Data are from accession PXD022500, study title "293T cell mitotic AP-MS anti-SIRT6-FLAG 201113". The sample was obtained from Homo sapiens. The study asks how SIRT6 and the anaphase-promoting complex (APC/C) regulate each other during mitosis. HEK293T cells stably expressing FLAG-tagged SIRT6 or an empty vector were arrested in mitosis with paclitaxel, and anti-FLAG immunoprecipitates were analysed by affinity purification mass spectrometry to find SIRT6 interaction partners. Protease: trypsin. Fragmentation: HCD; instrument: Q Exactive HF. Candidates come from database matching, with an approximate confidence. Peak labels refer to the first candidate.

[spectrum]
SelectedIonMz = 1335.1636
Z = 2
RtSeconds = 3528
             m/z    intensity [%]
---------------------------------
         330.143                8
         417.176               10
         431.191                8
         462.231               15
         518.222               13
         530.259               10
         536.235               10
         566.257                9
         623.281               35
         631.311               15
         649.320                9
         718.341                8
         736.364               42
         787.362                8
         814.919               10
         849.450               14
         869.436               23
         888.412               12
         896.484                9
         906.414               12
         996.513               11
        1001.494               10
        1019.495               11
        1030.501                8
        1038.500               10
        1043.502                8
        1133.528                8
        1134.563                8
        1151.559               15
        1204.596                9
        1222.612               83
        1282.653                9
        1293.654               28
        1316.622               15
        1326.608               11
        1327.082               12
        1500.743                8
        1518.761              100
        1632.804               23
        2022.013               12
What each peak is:
* 431.19 = b(4)-18
* 518.22 = b(5)-18
* 536.24 = b(5)
* 566.26 = y(5)
* 623.28 = y(6)
* 631.31 = b(6)-18
* 649.32 = b(6)
* 718.34 = b(7)-18
* 849.45 = y(8)
* 906.41 = b(9)-18
* 996.51 = y(9)
* 1151.56 = b(11)
* 1204.60 = y(11)-18
* 1222.61 = y(11)
* 1293.65 = y(12)
* 1500.74 = y(14)-18
* 1518.76 = y(14)
* 1632.80 = y(15)
Leading candidate: TPSYSISSTLNPQAPEFILGC[Carbamidomethyl]TASK
Certainty: 90%
Modified residues: carbamidomethylation on C21; Chemical formula: C117H185N29O40S; Monoisotopic mass: 2668.3054 Da; Bonds covered: 10 of 24; From protein: Ubiquitin carboxyl-terminal hydrolase 10 (USP10, Q14694); Organism: Homo sapiens; Precursor neutral mass: 2668.313 Da